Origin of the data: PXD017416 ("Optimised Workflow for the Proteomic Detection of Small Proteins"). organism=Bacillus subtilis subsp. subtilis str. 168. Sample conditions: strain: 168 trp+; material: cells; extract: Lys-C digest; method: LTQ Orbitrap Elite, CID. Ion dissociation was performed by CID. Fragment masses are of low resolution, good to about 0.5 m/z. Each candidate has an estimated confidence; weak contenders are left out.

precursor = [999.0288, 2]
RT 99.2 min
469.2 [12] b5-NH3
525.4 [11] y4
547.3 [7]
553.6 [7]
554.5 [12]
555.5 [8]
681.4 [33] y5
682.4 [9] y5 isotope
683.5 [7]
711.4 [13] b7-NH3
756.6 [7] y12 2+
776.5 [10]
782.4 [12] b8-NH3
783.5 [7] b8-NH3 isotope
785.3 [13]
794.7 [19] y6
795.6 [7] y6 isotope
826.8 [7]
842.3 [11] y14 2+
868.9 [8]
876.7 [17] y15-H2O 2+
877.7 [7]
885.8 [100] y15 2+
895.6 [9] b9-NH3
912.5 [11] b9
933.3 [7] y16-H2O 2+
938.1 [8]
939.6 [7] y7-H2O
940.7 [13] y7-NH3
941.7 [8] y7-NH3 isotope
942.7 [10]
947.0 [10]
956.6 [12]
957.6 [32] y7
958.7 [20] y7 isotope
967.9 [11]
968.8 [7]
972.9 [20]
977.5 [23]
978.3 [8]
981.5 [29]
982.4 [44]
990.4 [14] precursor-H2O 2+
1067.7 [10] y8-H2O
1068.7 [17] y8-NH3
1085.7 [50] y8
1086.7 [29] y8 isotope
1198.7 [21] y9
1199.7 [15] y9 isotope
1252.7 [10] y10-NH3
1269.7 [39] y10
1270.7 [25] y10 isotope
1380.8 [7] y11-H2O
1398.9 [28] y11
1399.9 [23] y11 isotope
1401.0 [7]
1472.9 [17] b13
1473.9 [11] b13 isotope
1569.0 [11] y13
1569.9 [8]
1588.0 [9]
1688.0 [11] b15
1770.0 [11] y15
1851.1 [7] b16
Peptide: NISNGLEAIQYLRNTYK
Est. probability: 0.99
Mods: none
Calculated monoisotopic mass: 1996.0378 Da
Precursor error: +2.6 ppm
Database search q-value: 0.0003
Protein match: 2-oxoglutarate dehydrogenase E1 component (odhA, P23129)
Organism: Bacillus subtilis